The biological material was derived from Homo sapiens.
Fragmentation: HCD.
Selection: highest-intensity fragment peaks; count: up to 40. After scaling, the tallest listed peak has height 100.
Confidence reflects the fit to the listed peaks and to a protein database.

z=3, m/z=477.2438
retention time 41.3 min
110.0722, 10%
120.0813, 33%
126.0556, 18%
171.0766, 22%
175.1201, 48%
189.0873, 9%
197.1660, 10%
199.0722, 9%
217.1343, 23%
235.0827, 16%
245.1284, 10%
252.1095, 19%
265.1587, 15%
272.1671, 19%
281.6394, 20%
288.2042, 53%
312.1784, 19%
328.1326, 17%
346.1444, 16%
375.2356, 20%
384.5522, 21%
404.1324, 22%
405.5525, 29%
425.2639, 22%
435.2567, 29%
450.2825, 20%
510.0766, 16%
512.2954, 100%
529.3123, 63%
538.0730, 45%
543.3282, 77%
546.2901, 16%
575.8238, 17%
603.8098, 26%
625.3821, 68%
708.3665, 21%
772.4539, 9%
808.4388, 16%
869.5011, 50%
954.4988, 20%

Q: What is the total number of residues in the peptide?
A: The peptide has 12 residues.

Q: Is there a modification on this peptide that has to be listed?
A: Yes, the peptide bears oxidation on M5.

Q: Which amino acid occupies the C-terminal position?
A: Residue: arginine (R).

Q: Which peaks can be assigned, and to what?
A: {"y1": 175.1201, "y2": 312.1784, "y3": 425.2639, "y4": 512.2954, "y5": 625.3821, "y6": 772.4539, "y7": 869.5011, "y7 2+": 435.2567, "y10 3+": 405.5525, "b2-NH3": 199.0722, "internal PTM(+15.99)-H2O": 328.1326, "internal PTM(+15.99)": 346.1444, "H immonium": 110.0722, "F immonium": 120.0813}

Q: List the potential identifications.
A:
  QSPTM(+15.99)PFLSLHR (confidence 90%)